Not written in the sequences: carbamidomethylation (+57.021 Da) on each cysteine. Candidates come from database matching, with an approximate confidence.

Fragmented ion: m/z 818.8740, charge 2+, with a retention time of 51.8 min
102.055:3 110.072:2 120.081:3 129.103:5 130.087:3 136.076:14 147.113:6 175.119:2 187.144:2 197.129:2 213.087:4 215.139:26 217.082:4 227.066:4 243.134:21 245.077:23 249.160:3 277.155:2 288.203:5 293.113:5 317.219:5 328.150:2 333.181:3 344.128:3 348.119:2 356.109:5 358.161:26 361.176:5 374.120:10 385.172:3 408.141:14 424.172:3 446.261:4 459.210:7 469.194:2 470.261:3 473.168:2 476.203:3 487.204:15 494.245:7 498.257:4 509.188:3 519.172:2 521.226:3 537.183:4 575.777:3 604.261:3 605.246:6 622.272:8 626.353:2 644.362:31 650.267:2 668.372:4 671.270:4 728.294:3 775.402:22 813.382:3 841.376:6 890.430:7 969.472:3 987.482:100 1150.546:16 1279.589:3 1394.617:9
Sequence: LEDEYPDMPTEGIK (confident, 99%)
Modifications: none; Protein match: Large ribosomal subunit protein mL44 (MRPL44, Q9H9J2); Location: 141-154; Protein's organism: Homo sapiens; Order taken from the database: L1-E2, P9-T10, G12-I13
Fragment annotation:
| m/z | ion |
|---|---|
| 102.06 | imm(E) |
| 129.10 | y1-H2O |
| 130.09 | y1-NH3 |
| 136.08 | imm(Y) |
| 147.11 | y1 |
| 213.09 | internal-PD |
| 215.14 | a2 |
| 217.08 | internal-ED-CO |
| 227.07 | internal-ED-H2O |
| 243.13 | b2 |
| 245.08 | internal-ED |
| 293.11 | internal-EY |
| 317.22 | y3 |
| 328.15 | internal-PTE |
| 344.13 | internal-PDM |
| 356.11 | internal-EDE-H2O |
| 358.16 | b3 |
| 374.12 | internal-EDE |
| 385.17 | internal-PTEG |
| 408.14 | internal-DEY |
| 446.26 | y4 |
| 459.21 | a4 |
| 469.19 | b4-H2O |
| 487.20 | b4 |
| 494.25 | y9²⁺ |
| 498.26 | internal-PTEGI |
| 537.18 | internal-EDEY |
| 575.78 | y10²⁺ |
| 622.27 | a5 |
| 626.35 | y6-H2O |
| 644.36 | y6 |
| 650.27 | b5 |
| 671.27 | internal-PDMPTE |
| 775.40 | y7 |
| 890.43 | y8 |
| 969.47 | y9-H2O |
| 987.48 | y9 |
| 1150.55 | y10 |
| 1279.59 | y11 |
| 1394.62 | y12 |

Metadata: The origin of the sample is Homo sapiens. Fragment ions were generated by HCD.